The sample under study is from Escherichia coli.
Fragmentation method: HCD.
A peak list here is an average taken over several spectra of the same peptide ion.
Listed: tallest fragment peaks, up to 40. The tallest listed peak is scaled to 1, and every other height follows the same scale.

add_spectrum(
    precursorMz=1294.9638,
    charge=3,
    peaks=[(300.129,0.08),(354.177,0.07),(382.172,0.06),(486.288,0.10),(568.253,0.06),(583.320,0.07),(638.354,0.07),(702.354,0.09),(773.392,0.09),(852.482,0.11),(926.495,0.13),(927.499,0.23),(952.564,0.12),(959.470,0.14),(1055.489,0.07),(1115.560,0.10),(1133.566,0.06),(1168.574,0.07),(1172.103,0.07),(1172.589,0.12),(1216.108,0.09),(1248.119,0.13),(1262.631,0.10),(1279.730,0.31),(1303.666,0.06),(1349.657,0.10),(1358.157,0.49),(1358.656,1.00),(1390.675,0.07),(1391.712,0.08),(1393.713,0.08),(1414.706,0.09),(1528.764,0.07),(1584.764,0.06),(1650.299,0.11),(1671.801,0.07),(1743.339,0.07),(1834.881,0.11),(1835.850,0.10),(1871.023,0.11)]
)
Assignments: 702.354 = y7, 773.392 = y8, 959.470 = y9, 1115.560 = y11, 1262.631 = y12, 1390.675 = y13, 1584.764 = y15, 1671.801 = y16, 1834.881 = y17, 1358.157 = y26++, 1414.706 = y27++, 300.129 = b4, 1055.489 = b11, 1168.574 = b12, 1349.657 = y26-NH3++, 382.172 = b5-NH3, 568.253 = b6-NH3, 1358.656 = y26++ isotope
Proposed peptide: NGAGVWGGENLLPGMSPLAQVYSGHQFGVWAGQLGDGR (90%)
Bonds covered: 12 of 37
Order taken from the database: N1-G4, V5-L11, P13-V21, G24-H25, G28-V29, G32-R38